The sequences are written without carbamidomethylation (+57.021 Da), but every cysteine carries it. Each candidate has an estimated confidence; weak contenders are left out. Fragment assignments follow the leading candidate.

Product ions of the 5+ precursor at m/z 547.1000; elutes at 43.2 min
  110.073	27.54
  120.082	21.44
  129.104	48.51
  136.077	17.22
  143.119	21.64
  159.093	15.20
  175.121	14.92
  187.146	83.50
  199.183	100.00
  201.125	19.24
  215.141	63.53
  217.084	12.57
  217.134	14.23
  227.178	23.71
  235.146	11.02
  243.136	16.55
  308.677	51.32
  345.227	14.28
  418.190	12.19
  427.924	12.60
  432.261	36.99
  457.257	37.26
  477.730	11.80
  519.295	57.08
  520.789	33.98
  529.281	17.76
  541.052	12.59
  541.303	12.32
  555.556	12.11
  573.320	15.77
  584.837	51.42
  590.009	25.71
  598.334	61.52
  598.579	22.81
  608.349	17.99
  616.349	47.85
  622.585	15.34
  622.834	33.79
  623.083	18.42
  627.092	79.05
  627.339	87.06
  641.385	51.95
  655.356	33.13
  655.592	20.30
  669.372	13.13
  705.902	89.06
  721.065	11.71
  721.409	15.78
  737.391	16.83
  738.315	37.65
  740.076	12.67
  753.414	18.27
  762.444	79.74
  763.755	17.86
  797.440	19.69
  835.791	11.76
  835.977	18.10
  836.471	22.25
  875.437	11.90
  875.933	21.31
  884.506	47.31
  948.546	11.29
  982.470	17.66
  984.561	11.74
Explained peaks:
- 175.121: y1 +R
- 457.257: y5
- 520.789: y10²⁺
- 584.837: y11²⁺ +K
- 641.385: y12²⁺ +L
- 427.924: y12³⁺
- 705.902: y13²⁺ +E
- 762.444: y14²⁺ +L
- 835.977: y15²⁺ +F
- 884.506: y16²⁺ +P
- 590.009: y16³⁺
- 721.065: y19³⁺ +HQQ
- 740.076: y20³⁺ +G
- 763.755: y21³⁺ +A
- 797.440: y22³⁺ +T
- 227.178: b2 +LL
- 199.183: a2
- 110.073: imm H
- 120.082: imm F
- 836.471: y15²⁺ 13C
Best candidate: LLDTAGHQQPFLELKIRANEPGAGR
ID confidence: 99%
Other contenders: -
Chemical formula: C120H195N37O36
Calculated mass: 2730.4565 Da
Mass error: +2.6 ppm
Matched intensity: 37%
Cleavages seen: 14 of 24
Protein match: Inhibin beta E chain (INHBE, P58166)
Position in protein: 208-232
Species: Homo sapiens
Precursor neutral mass: 2730.464 Da

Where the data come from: Sample from Homo sapiens. The peptides come from proteins digested with trypsin. Which fragmentation method? HCD.